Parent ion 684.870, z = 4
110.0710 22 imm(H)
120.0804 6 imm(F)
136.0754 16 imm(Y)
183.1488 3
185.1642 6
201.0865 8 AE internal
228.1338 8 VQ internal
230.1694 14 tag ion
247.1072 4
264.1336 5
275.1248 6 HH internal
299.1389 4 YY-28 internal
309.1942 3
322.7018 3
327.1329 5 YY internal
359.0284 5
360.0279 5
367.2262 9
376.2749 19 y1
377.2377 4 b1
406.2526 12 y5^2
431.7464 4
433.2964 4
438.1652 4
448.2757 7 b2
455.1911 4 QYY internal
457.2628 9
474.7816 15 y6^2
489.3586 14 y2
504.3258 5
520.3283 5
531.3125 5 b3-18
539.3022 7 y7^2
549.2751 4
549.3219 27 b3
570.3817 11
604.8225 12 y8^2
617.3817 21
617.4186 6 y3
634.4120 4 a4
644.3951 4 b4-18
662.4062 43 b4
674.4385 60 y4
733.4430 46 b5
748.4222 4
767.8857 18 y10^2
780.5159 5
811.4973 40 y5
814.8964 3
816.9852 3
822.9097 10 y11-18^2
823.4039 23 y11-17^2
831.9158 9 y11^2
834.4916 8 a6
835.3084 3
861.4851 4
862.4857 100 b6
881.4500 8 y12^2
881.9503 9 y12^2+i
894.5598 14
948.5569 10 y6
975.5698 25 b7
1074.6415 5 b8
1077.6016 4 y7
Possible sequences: {"(+229.16)-FATLAELVQYYMEHHGQLK(+229.16)": 0.99}
Modified residues: a TMT 6/10/11-plex tag on the N-terminus and a TMT 6/10/11-plex tag on K19
Theoretical neutral mass: 2735.4511 Da
Share of listed intensity explained: 81%
Bonds covered: 17 of 18
From protein: Tyrosine-protein phosphatase non-receptor type 11 (Ptpn11, P35235)
Location: 71-89
Protein's organism: Mus musculus
Neutral mass: 2735.451 Da
Order taken from the database: none

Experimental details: Species sampled: Mus musculus. Experimental condition: strain: C57BL/6N; sex: male and female mixed in TMT set. The proteins had been digested by trypsin. MS2 spectra: HCD, acquired on Orbitrap Exploris 240.